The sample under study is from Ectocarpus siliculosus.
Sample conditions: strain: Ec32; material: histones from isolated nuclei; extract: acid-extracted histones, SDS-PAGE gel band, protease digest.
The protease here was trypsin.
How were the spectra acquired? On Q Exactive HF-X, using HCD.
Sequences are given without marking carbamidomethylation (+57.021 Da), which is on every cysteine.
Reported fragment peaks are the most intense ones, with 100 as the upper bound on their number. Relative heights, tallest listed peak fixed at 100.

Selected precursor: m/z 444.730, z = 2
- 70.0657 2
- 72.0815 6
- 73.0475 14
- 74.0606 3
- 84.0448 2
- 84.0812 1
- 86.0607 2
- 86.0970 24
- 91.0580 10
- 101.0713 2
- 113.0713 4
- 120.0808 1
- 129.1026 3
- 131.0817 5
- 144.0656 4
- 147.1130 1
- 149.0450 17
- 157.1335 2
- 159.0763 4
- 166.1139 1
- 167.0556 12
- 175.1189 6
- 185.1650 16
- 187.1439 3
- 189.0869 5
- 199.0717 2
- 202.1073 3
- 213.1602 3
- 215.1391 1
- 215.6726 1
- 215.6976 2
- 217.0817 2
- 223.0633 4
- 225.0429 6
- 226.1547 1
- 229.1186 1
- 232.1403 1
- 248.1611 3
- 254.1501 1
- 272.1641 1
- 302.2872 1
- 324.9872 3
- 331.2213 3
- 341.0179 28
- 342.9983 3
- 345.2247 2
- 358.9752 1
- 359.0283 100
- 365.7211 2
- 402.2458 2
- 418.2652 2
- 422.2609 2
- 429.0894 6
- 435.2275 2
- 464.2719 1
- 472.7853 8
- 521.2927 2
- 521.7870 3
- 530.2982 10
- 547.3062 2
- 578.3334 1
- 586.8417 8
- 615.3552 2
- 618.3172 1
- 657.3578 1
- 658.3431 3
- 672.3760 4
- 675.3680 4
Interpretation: DTGGGVLNR (fairly confident, 90%)
Formula: C35H61N13O14
Calculated monoisotopic mass: 887.4461 Da
Intensity explained: 14%
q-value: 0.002
Observed mass: 887.445 Da
Order not fixed by the main ion series: D1-T2, G4-V6, L7-N8
Explained peaks: immonium V 72.0815, immonium T 74.0606, immonium L/I 86.0970, y1 175.1189, a2 189.0869, b2-H2O 199.0717, b2 217.0817, y3 402.2458, y6 615.3552, y7 672.3760